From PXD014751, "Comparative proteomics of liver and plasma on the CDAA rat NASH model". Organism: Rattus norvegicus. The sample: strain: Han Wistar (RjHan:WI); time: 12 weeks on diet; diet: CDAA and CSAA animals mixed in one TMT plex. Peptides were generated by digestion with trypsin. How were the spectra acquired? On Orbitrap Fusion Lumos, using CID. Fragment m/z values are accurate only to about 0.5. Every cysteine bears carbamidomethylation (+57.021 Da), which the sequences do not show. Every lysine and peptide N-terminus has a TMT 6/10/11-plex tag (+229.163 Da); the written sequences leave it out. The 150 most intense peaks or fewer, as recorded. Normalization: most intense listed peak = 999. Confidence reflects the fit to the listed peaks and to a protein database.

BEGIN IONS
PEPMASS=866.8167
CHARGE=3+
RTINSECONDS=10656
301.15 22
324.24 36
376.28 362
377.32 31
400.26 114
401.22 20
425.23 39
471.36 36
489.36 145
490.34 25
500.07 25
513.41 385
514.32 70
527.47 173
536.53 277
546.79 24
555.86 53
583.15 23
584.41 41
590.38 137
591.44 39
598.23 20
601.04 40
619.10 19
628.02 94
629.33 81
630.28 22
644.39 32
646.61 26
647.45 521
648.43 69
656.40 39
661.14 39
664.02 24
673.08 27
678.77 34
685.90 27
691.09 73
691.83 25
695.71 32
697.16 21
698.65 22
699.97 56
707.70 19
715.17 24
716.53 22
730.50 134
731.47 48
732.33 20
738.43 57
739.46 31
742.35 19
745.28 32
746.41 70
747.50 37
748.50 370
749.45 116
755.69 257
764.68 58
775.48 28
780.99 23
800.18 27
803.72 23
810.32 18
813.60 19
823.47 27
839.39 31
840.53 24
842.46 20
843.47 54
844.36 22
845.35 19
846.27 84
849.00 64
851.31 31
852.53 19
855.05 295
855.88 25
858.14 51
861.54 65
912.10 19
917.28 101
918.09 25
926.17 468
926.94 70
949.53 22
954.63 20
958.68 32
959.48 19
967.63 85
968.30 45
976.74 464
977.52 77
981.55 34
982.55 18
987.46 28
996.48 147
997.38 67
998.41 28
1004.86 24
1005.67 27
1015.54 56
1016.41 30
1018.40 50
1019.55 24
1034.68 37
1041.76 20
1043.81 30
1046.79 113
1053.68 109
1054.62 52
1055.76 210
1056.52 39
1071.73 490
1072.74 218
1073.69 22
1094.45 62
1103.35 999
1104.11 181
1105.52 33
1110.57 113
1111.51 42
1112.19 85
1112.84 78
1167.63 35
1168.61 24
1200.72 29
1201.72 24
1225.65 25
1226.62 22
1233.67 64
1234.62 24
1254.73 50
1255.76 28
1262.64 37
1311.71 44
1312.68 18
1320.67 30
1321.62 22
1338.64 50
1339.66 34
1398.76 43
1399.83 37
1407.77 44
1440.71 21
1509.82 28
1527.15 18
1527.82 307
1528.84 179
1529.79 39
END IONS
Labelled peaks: y1 +K (376.28), y2 +L (489.36), y3 +T (590.38), y4 +G (647.45), y5 +T (748.50), y6 +I (861.54), y8 +PL (1071.73), y8++ (536.53), y9 +E (1200.72), y10++ +S (644.39), b1 +A (301.15), b2 +V (400.26), b3 +L (513.41), b5 +PQ (738.43), b7 +EN (981.55), b8 +E (1110.57), b9 +G (1167.63), b10 +S (1254.73), b10++ (628.02), b11 +G (1311.71), b12 +S (1398.76), b13 +E (1527.82), b16++ +PLI (926.17), b17++ +T (976.74), b19++ +GT (1055.76), b20++ +L (1112.19), y2-H2O (471.36), y4-H2O (629.33), y5-H2O (730.50), y8-H2O (1053.68), b16-H2O++ (917.28), b17-H2O++ (967.63), b19-H2O++ (1046.79), b20-H2O++ (1103.35), b18-H2O++ or b18-NH3++ (996.48), y1 M+1 (377.32), b2 M+1 (401.22), y2 M+1 (490.34), b3 M+1 (514.32), y3 M+1 (591.44), y4-H2O M+1 (630.28), y4 M+1 (648.43), b5 M+1 (739.46), y5 M+1 (749.45), b7 M+1 (982.55), y8-H2O M+1 (1054.62), y8 M+1 (1072.74), b8 M+1 (1111.51), b9 M+1 (1168.61), y9 M+1 (1201.72), b10 M+1 (1255.76), b11 M+1 (1312.68), b12 M+1 (1399.83), b13 M+1 (1528.84)
Interpretation: AVLPQENEGSGSEPLITGTLK (99%)
Modifications: only the fixed ones; Chemical formula: C108[13C]8H194N26[15N]2O38; Monoisotopic mass: 2597.4318 Da; Explained intensity: 66%; Cleavages seen: 17 of 20; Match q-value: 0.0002; From protein: Protein AMBP (Ambp, Q64240); Protein positions: 205-225; Species: Rattus norvegicus; Precursor neutral mass: 2597.428 Da